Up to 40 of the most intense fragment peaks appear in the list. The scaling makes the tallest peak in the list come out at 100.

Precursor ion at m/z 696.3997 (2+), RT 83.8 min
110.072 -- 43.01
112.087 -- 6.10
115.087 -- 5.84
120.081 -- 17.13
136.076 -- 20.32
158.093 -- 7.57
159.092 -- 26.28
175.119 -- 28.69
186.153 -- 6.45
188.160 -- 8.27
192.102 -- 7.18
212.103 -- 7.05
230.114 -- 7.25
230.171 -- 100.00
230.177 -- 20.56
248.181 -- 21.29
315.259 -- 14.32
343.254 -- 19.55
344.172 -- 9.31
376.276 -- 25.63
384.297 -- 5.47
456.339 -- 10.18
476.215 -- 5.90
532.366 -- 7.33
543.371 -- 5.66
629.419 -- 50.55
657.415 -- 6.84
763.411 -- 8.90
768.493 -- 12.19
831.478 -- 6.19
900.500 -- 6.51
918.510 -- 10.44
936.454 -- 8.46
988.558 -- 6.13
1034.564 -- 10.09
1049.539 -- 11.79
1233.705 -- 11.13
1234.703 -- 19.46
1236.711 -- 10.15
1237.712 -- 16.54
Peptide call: [TMT6plex]-LLSNSSSLWR, firm, 99%
Modifications: a TMT 6/10/11-plex tag on the N-terminus
Precursor error: +5.5 ppm
Share of listed intensity explained: 52%
Bonds covered: 7 of 9
Organism: Homo sapiens
Precursor neutral mass: 1390.785 Da
Residues whose order the peaks leave open: L8-W9
Identified fragments:
175.119 → y1 +R
936.454 → y8
1049.539 → y9 +L
343.254 → b1 +[TMT6plex]-L
456.339 → b2 +L
543.371 → b3 +S
657.415 → b4 +N
831.478 → b6 +SS
918.510 → b7 +S
158.093 → y1-NH3
344.172 → y2-NH3
900.500 → b7-H2O
315.259 → a1
629.419 → a4
112.087 → Imm-R-NH3
159.092 → Imm-W
230.171 → cleaved tag

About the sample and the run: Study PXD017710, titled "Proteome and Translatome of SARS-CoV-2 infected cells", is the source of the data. The sample was taken from Homo sapiens. Sample details: run type: fraction series; material: cells; fraction: 8. enzyme=trypsin. Fragmentation by HCD; spectra measured on Q Exactive HF.